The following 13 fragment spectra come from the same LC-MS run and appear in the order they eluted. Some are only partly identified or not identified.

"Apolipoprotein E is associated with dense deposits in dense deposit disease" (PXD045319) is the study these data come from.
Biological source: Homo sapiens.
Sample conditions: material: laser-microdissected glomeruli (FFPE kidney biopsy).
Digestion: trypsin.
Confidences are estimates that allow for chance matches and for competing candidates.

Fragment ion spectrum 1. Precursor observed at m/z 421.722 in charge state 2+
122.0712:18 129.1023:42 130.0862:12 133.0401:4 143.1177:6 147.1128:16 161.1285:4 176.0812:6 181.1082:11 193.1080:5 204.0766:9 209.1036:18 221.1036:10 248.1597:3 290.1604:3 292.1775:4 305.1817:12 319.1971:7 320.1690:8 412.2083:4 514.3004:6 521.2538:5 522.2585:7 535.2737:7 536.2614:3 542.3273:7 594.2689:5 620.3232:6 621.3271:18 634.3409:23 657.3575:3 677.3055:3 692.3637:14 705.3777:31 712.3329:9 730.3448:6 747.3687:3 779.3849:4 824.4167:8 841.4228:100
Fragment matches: y1 at 147.1128 | y2 at 248.1597 | y3 at 305.1817 | y5 at 535.2737 | y6 at 634.3409 | y7 at 705.3777 | b2 at 209.1036 | y1-H2O at 129.1023 | y1-NH3 at 130.0862 | b3-H2O at 290.1604 | a2 at 181.1082
Peptide: HAVSE[Methyl]GTK
Confidence: 85%
Share of listed intensity explained: 38%

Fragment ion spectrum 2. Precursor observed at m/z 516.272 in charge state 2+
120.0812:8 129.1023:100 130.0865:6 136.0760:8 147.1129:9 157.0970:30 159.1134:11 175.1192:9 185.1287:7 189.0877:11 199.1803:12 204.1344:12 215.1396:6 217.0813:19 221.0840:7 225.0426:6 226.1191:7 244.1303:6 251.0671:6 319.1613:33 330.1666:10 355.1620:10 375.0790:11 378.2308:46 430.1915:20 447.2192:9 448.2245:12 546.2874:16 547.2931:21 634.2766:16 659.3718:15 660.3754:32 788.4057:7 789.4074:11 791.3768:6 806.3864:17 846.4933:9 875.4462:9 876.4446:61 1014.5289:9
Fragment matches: y1 at 147.1129 | y2 at 204.1344 | y3 at 319.1613 | y4 at 447.2192 | y5 at 546.2874 | y6 at 659.3718 | y8 at 875.4462 | b2 at 157.0970 | b3 at 244.1303 | y1-NH3 at 130.0865 | y4-NH3 at 430.1915 | b3-H2O at 226.1191 | b4-H2O at 355.1620 | a2 at 129.1023 | internal SE-CO at 189.0877 | internal SE at 217.0813 | internal SEI at 330.1666
Peptide: GVSEIVQN[Deamidated]GK
Confidence: 99%
Share of listed intensity explained: 49%
Protein match: Fatty acid-binding protein, liver (FABP1, P07148)
Species: Homo sapiens

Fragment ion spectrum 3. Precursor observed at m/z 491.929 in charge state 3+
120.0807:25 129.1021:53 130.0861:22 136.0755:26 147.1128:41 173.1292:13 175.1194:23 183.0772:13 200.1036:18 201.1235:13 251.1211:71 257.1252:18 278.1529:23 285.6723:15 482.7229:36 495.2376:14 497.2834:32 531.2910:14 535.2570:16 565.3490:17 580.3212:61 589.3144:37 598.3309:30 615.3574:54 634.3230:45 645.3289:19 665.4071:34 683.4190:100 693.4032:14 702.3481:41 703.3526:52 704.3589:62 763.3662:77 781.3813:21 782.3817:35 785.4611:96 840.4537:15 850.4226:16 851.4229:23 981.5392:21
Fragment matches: y1 at 147.1128 | y2 at 278.1529 | y4 at 535.2570 | y5 at 634.3230 | y6 at 763.3662 | b4 at 497.2834 | b5 at 598.3309 | b7 at 840.4537 | y1-H2O at 129.1021 | y1-NH3 at 130.0861 | b5-H2O at 580.3212 | b6-H2O at 693.4032
Peptide: RKPDTIEVQ[Deamidated]QMK
Confidence: 55%
Competing matches: RKPDTIEVQQ[Deamidated]MK (40%)

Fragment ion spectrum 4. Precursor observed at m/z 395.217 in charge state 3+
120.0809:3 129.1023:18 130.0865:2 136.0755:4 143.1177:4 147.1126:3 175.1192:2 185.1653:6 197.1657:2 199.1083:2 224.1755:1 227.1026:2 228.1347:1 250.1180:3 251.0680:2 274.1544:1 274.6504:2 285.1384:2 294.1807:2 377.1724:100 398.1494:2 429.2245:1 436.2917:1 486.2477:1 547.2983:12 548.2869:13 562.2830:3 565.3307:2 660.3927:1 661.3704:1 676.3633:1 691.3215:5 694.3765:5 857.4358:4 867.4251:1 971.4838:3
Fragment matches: y1 at 147.1126 | y3 at 436.2917 | y4 at 565.3307 | y5 at 694.3765 | y6 at 857.4358 | y6 2+ at 429.2245 | y7 at 971.4838 | y7 2+ at 486.2477 | y1-H2O at 129.1023 | y1-NH3 at 130.0865 | y5-H2O at 676.3633 | a2 at 185.1653 | F immonium at 120.0809 | Y immonium at 136.0755
Peptide: VINYEEFK[Methyl]K
Confidence: 70%

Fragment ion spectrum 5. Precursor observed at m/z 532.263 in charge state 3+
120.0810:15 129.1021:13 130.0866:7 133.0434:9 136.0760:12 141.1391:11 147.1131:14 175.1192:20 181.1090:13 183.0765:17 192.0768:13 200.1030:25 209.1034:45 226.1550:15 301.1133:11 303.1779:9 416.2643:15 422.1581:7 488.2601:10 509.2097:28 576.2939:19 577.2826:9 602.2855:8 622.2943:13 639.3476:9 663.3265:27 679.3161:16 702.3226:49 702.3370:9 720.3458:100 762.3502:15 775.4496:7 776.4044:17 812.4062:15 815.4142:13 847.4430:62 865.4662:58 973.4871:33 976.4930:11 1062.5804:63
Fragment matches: no assignments
Peptide: not identified

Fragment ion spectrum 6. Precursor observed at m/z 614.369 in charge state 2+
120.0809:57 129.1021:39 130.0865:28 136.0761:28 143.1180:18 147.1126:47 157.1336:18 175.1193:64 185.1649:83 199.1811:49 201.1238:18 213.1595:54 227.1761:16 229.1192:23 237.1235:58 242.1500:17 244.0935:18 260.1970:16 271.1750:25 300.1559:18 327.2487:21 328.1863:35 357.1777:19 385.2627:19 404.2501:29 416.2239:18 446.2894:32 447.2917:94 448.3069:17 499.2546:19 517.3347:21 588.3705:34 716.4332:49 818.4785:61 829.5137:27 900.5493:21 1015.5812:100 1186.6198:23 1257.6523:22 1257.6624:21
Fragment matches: y1 at 147.1126 | y3 at 404.2501 | y4 at 517.3347 | y5 at 588.3705 | y6 at 716.4332 | y7 at 829.5137 | y8 at 900.5493 | y9 at 1015.5812 | b2 at 213.1595 | b3 at 328.1863 | y1-H2O at 129.1021 | y1-NH3 at 130.0865 | a2 at 185.1649 | internal LDA at 300.1559
Peptide: VLDALQAIK[Formyl]TK
Confidence: 90%
Share of listed intensity explained: 43%
Protein match: Carbonic anhydrase 1 (CA1, P00915)
Species: Homo sapiens

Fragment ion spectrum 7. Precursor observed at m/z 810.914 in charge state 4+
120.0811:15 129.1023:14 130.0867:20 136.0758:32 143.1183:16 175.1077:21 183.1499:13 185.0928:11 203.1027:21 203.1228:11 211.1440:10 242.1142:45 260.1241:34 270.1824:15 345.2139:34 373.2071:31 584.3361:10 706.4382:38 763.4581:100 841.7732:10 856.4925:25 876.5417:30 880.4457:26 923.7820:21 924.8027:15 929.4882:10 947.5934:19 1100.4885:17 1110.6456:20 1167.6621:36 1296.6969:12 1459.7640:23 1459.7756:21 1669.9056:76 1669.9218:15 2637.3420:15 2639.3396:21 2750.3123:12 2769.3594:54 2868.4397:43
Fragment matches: y6 at 763.4581 | y7 at 876.5417 | y9 at 1110.6456 | y10 at 1167.6621 | y10 2+ at 584.3361 | y11 at 1296.6969 | y12 at 1459.7640 | y14 at 1669.9056 | y23 3+ at 841.7732 | y26 at 2868.4397 | b2 at 203.1027 | b3 at 260.1241 | b4 at 373.2071 | b26 3+ at 923.7820 | b2-H2O at 185.0928 | b3-H2O at 242.1142 | a2 at 175.1077 | a4 at 345.2139 | internal PI-CO at 183.1499 | internal PI at 211.1440 | internal GIV at 270.1824 | Y immonium at 136.0758
Peptide: TTGIVMDSGDGVTHTVPIYEGYALPH[Carbamidomethyl]AILR
Confidence: 35%

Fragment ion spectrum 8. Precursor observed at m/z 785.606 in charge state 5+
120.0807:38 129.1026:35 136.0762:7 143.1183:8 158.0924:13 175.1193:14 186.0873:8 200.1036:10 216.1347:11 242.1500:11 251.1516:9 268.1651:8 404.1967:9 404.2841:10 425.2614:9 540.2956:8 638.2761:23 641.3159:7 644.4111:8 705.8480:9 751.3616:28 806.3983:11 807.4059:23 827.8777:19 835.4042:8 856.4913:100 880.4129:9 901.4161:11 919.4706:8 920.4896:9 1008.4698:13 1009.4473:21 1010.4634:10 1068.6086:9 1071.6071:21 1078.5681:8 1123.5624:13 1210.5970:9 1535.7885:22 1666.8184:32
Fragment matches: y1 at 175.1193 | y6 at 644.4111 | y8 at 856.4913 | y10 at 1071.6071 | b2 at 251.1516 | b5 at 638.2761 | b6 at 751.3616 | b7 at 880.4129 | b8 at 1009.4473 | y1-NH3 at 158.0924 | internal QA at 200.1036 | internal SK at 216.1347 | internal LQ at 242.1500
Peptide: LHEEEIQ[Deamidated]ELQAQIQEQHVQIDVDVSKPDLTAALR
Confidence: 60%
Competing matches: LHEEEIQELQAQIQEQ[Deamidated]HVQIDVDVSKPDLTAALR (5%); LHEEEIQELQAQ[Deamidated]IQEQHVQIDVDVSKPDLTAALR (5%); LHEEEIQELQ[Deamidated]AQIQEQHVQIDVDVSKPDLTAALR (5%)

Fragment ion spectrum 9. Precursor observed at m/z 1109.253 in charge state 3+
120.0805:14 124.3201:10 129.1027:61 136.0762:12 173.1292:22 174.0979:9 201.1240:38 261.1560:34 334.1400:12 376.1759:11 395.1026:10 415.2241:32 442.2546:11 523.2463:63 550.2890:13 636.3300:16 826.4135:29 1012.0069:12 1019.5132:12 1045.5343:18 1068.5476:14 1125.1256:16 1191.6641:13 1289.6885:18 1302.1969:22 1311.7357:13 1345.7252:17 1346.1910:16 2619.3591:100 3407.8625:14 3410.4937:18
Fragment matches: y2 at 261.1560 | y3 at 376.1759 | y4 at 523.2463 | y5 at 636.3300 | b2 at 201.1240 | b17 2+ at 1012.0069 | b18 2+ at 1068.5476 | b23 2+ at 1345.7252 | y1-H2O at 129.1027 | y22-H2O 2+ at 1302.1969 | a2 at 173.1292 | F immonium at 120.0805 | Y immonium at 136.0762
Peptide: SIVNYKPKIDQLEGDH[Carbamidomethyl]QLIQEALIFDNK
Confidence: 20%
Competing matches: SIVNYK[Carbamidomethyl]PKIDQLEGDHQLIQEALIFDNK (5%); SIVNYKPK[Carbamidomethyl]IDQLEGDHQLIQEALIFDNK (5%)

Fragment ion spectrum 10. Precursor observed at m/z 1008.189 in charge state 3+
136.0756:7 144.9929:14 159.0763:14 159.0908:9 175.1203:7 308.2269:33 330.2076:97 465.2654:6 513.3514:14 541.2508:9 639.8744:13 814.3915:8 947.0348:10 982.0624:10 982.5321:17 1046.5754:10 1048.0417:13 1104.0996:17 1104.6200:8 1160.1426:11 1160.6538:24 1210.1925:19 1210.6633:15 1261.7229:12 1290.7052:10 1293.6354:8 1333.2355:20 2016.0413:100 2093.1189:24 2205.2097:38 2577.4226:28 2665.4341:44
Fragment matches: no assignments
Peptide: unidentified

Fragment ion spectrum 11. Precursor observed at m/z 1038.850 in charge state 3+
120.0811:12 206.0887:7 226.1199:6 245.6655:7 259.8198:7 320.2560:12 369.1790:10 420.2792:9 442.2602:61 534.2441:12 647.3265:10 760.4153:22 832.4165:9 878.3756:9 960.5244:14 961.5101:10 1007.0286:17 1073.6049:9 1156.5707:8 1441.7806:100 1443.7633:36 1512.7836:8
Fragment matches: y4 at 534.2441 | y5 at 647.3265 | y6 at 760.4153 | y8 at 960.5244 | y9 at 1073.6049 | y13 at 1441.7806 | internal APG at 226.1199
Peptide: ALQC[Carbamidomethyl]AAGGNVNVEMNAAPGVDLTVLLNNMR isolated at M+2
Confidence: 55%

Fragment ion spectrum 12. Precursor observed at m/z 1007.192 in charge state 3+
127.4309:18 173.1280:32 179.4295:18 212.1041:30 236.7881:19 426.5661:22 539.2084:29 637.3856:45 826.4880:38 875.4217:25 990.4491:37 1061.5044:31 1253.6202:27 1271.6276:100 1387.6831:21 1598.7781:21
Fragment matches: y7 at 875.4217 | y8 at 990.4491 | y9 at 1061.5044 | y11 at 1271.6276 | y23 2+ at 1253.6202 | b8 at 826.4880 | a2 at 173.1280 | internal PN at 212.1041 | internal PNPDD at 539.2084
Peptide: TVLLSIQALLSAPNPDDPLAN[Deamidated]DVAEQWK
Confidence: 60%

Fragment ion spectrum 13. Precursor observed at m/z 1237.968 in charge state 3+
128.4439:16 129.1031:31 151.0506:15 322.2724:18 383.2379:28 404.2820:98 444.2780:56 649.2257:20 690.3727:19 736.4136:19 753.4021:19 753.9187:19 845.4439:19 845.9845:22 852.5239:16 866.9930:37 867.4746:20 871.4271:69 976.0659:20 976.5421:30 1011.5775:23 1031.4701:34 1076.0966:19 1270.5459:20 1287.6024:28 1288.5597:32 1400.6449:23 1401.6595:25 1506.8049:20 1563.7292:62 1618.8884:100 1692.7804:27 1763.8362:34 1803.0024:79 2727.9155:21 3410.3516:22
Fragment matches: y3 at 383.2379 | y7 at 871.4271 | y8 at 1031.4701 | y10 at 1287.6024 | y11 at 1400.6449 | y12 at 1563.7292 | b13 2+ at 753.4021 | b14 at 1618.8884 | b16 at 1803.0024 | y1-H2O at 129.1031 | y10-NH3 at 1270.5459 | y11 iso1 at 1401.6595
Peptide: FK[Methyl]DLGEENFKALVLIAFAQYLQQC[Carbamidomethyl]PFEDHVK
Confidence: 15%
Competing matches: FKDLGEENFK[Methyl]ALVLIAFAQYLQQC[Carbamidomethyl]PFEDHVK (15%)